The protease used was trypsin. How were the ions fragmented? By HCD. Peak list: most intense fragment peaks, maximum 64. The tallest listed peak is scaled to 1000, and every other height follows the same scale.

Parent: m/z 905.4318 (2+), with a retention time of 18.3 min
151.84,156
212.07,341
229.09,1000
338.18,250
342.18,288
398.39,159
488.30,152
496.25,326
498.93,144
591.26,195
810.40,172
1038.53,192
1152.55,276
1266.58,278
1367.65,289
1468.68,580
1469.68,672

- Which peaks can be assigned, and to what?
  212.07,b2-NH3
229.09,b2
338.18,y2
342.18,b3
496.25,y4
810.40,y7
1152.55,y10
1266.58,y11
1367.65,y12
1468.68,y13
1469.68,y13 iso1

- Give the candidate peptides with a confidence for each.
  NNITTNNNNTNVSAYR, 0.99